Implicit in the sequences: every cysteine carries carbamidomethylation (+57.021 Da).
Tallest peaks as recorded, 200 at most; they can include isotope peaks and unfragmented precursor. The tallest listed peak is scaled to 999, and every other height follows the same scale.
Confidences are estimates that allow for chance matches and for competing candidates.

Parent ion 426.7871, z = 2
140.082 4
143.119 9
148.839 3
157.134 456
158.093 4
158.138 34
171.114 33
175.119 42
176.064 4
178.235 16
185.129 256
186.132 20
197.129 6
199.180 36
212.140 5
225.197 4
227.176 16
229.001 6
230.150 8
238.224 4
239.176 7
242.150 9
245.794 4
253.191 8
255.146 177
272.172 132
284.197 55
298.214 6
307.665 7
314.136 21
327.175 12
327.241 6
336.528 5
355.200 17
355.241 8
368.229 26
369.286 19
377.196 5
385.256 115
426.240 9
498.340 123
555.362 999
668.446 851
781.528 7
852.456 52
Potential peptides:
- ALLGLLPR (very strong, 99%)
Modifications: none | Formula: C40H73N11O9 | Calculated mass: 851.5593 Da | Matched intensity: 93% | From protein: Uncharacterized protein LOC113501534 (LOC113501534, A0A7E5WCY4) | Organism: Trichoplusia ni | Order not shown by the fragments: none
Peak annotations: y(1) +R 175.119 | y(2) +P 272.172 | y(3) +L 385.256 | y(4) +L 498.340 | y(5) +G 555.362 | y(6) +L 668.446 | y(7) +L 781.528 | b(2) +AL 185.129 | b(3) +L 298.214 | y(1)-NH3 158.093 | y(2)-NH3 255.146 | y(3)-NH3 368.229 | a(2) 157.134 | int(LG-CO) 143.119 | int(LG) 171.114 | int(LL-CO) 199.180 | int(LL) 227.176 | int(LLG) 284.197 | a(2) iso1 158.138 | b(2) iso1 186.132

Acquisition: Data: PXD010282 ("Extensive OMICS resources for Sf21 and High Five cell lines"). The study covers Spodoptera frugiperda and Trichoplusia ni. Proteins were subjected to digestion with trypsin. Fragment peaks have been charge-reduced to 1+ wherever their charge could be determined.